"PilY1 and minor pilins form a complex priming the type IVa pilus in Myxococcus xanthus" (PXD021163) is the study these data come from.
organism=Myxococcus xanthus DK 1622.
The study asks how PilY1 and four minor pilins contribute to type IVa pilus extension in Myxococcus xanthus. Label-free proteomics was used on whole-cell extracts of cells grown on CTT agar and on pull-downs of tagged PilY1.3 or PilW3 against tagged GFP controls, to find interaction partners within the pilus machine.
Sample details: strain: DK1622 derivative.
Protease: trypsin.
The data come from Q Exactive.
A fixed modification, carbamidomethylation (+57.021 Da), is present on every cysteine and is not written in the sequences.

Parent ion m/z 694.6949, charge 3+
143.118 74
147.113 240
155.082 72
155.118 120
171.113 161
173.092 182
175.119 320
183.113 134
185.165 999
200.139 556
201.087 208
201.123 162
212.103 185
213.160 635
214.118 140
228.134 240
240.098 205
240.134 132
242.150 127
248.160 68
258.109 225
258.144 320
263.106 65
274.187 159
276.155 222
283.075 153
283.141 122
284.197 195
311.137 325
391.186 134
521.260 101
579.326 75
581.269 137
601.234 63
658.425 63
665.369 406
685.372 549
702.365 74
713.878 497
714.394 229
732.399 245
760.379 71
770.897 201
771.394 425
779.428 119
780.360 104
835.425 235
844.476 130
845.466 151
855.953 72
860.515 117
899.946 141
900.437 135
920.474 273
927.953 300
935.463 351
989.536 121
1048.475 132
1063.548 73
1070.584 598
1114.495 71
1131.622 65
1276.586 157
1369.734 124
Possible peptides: {"LVAEGAN(+0.98)GPTTPEADRILEK": "near certain, 98%"}
Theoretical neutral mass: 2081.0641 Da | Mass error: -0.6 ppm | Matched intensity: 50% | Cleavages seen: 10 of 19 | Protein: Glu/Leu/Phe/Val dehydrogenase family protein (MXAN_4327, Q1D4C2) | Measured neutral mass: 2081.063 Da | Residues the ladder does not order: L1-V2, G5-A6, P9-T11, P12-D15, R16-L18
Fragment matches:
* 185.165 = a2
* 213.160 = b2
* 1070.584 = y9
* 685.372 = y12(2+)
* 713.878 = y13(2+)
* 771.394 = y14(2+)
* 935.463 = y18(2+)
* 258.144 = y2-18
* 147.113 = y1
* 835.425 = y16(2+)
* 258.109 = int AEG
* 276.155 = y2
* 201.087 = int AE
* 240.098 = int AEG-18
* 284.197 = b3
* 173.092 = int AE-28
* 171.113 = int VA
* 899.946 = y17(2+)
* 1369.734 = y12
* 143.118 = int VA-28
* 155.082 = int GP
* 658.425 = y5